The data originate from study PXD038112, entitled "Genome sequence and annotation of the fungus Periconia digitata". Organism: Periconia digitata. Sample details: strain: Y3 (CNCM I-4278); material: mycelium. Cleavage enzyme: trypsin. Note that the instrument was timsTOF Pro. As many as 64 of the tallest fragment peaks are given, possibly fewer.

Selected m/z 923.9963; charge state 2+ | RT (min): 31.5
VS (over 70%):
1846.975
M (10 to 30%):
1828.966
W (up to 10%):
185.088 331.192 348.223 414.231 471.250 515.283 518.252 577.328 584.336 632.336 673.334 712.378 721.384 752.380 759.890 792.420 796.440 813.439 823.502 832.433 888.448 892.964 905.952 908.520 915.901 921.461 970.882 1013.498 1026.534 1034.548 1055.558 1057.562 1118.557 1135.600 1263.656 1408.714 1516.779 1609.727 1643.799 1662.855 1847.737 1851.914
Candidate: LAQTGLQTIEAGSFVSPK [99%]
Modified residues: none; Molecular formula: C82H135N21O27; Calculated monoisotopic mass: 1845.9836 Da; Share of listed intensity explained: 72%; Backbone bonds with an ion: 11 of 17; Protein: hydroxymethylglutaryl-CoA lyase (PDIGIT_LOCUS12751, A0A9W4XT16); Stretches of unproven order: L1-A2, Q3-T4, G12-S13, F14-V15, S16-K18
Fragment assignments:
1846.975  p
1135.600  y11
584.336  b6
1662.855  y16
792.420  y8
921.461  y9
813.439  b8
1263.656  y12
471.250  b5
721.384  y7
331.192  y3
1034.548  y10
414.231  b4
577.328  y5
1516.779  b15
1055.558  b10
908.520  b9-H2O
632.336  y12^2
1118.557  y11-NH3